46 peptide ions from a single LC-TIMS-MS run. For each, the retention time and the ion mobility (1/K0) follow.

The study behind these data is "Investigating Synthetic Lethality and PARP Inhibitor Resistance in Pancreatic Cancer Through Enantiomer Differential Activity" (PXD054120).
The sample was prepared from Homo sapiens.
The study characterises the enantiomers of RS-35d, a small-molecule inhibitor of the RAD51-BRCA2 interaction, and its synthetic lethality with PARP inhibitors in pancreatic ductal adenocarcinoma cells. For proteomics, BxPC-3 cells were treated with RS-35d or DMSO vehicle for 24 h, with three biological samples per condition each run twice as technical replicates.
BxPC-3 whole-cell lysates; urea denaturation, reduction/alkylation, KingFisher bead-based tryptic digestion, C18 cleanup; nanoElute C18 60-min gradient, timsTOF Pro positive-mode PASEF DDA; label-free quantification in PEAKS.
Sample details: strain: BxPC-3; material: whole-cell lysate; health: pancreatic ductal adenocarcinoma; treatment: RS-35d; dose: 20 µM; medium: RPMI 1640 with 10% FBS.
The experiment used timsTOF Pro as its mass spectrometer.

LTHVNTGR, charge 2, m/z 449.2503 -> 1/K0 0.805, RT 10.5 min
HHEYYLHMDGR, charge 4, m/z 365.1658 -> 1/K0 0.723, RT 16.6 min
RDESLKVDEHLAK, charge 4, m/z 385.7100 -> 1/K0 0.741, RT 16.4 min
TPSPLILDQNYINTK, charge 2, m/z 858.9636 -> 1/K0 1.109, RT 39.4 min
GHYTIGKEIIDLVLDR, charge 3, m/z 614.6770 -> 1/K0 0.884, RT 47.0 min
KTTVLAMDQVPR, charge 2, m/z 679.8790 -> 1/K0 1.009, RT 25.4 min
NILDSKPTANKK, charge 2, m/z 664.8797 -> 1/K0 0.977, RT 13.6 min
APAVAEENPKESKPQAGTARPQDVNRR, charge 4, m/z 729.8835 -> 1/K0 0.973, RT 14.8 min
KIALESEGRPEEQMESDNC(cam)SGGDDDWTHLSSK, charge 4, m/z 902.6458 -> 1/K0 0.975, RT 29.2 min
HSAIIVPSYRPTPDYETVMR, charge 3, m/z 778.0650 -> 1/K0 0.924, RT 33.5 min
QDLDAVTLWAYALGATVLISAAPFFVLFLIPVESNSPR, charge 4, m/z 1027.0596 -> 1/K0 1.249, RT 59.0 min
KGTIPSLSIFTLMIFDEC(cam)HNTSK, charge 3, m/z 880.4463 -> 1/K0 1.120, RT 52.8 min
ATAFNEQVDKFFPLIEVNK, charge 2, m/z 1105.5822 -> 1/K0 1.299, RT 49.2 min
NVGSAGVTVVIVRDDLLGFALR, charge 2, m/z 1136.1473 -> 1/K0 1.376, RT 55.1 min
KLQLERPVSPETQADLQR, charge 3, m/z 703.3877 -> 1/K0 0.900, RT 25.0 min
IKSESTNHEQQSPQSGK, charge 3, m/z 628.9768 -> 1/K0 0.834, RT 7.3 min
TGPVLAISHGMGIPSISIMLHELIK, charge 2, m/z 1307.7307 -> 1/K0 1.397, RT 56.6 min
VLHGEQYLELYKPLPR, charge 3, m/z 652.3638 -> 1/K0 0.943, RT 33.4 min
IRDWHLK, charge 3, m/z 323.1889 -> 1/K0 0.692, RT 16.0 min
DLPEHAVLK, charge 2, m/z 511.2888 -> 1/K0 0.850, RT 22.3 min
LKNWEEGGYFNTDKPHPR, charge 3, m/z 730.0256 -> 1/K0 0.944, RT 23.2 min
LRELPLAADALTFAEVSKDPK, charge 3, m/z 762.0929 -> 1/K0 1.076, RT 43.1 min
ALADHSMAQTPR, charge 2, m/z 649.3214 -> 1/K0 0.975, RT 16.4 min
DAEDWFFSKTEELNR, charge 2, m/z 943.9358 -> 1/K0 1.149, RT 42.7 min
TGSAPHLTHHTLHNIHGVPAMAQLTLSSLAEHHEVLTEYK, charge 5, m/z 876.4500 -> 1/K0 1.079, RT 38.4 min
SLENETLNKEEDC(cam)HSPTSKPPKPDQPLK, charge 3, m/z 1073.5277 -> 1/K0 1.056, RT 21.2 min
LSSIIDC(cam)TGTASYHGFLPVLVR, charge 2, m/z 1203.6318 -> 1/K0 1.337, RT 47.8 min
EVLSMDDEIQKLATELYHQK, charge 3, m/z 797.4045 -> 1/K0 1.045, RT 49.5 min
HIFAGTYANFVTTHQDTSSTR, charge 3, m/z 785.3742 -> 1/K0 0.980, RT 30.0 min
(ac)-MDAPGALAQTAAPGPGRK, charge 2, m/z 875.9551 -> 1/K0 1.209, RT 32.1 min
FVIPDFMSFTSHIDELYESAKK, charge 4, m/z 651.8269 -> 1/K0 0.928, RT 56.4 min
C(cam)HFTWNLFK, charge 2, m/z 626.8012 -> 1/K0 0.943, RT 37.7 min
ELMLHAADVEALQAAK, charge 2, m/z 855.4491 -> 1/K0 1.108, RT 35.5 min
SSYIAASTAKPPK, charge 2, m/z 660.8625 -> 1/K0 0.997, RT 17.1 min
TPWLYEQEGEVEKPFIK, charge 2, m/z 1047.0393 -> 1/K0 1.229, RT 39.3 min
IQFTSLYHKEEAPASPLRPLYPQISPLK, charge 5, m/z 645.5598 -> 1/K0 0.989, RT 40.3 min
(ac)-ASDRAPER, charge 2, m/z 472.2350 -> 1/K0 0.793, RT 10.6 min
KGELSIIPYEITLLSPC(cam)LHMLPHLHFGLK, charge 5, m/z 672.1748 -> 1/K0 0.979, RT 55.9 min
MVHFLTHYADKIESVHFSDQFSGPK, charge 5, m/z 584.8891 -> 1/K0 0.913, RT 37.6 min
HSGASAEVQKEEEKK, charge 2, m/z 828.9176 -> 1/K0 1.108, RT 7.4 min
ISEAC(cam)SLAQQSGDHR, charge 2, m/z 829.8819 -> 1/K0 1.091, RT 17.6 min
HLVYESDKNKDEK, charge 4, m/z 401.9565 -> 1/K0 0.736, RT 10.2 min
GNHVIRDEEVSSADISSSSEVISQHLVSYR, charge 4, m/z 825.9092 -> 1/K0 1.063, RT 35.2 min
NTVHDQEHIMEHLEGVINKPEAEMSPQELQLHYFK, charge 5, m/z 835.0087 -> 1/K0 1.057, RT 41.5 min
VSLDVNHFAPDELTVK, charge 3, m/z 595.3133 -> 1/K0 0.836, RT 38.6 min
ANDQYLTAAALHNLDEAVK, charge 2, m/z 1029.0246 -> 1/K0 1.296, RT 39.9 min